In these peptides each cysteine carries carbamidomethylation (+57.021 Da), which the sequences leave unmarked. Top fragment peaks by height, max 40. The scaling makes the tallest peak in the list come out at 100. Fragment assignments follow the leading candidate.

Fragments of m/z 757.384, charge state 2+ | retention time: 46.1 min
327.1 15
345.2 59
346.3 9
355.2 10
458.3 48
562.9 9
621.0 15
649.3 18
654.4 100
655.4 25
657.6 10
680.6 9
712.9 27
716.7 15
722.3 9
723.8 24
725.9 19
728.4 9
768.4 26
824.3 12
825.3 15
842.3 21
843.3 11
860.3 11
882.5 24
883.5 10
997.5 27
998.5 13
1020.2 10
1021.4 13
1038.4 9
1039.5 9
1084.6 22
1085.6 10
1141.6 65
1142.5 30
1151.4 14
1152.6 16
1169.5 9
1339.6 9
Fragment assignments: 345.2 [y3 +GIR], 458.3 [y4 +L], 654.4 [y6 +PV], 768.4 [y7 +N], 882.5 [y8 +N], 997.5 [y9 +D], 1084.6 [y10 +S], 1141.6 [y11 +G], 621.0 [y12^2 +V], 649.3 [y13^2 +G], 860.3 [b9], 1169.5 [b12 +PVL], 1339.6 [b14 +GI], 327.1 [y3-18], 355.2 [b4-18], 842.3 [b9-18], 1038.4 [b11-18], 1151.4 [b12-18], 1152.6 [b12-17], 655.4 [y6 iso1], 843.3 [b9-18 iso1], 883.5 [y8 iso1], 998.5 [y9 iso1], 1085.6 [y10 iso1], 1142.5 [y11 iso1]
Top candidate: ESGVGSDNNPVLGIR
Confidence in the match: confident, 99%
PTMs: none; Theoretical neutral mass: 1512.7532 Da; Matched intensity: 76%; Protein: GRAM domain-containing protein (TCDM_07814, V5D9R6); Residues: 186-200

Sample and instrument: The sample derives from Trypanosoma cruzi Dm28c. Sample conditions: strain: Dm28c; genotype: wild type. Digestion of the proteins employed trypsin. Spectrometer: LTQ Orbitrap XL ETD. Expect fragment mass errors of up to 0.5 m/z.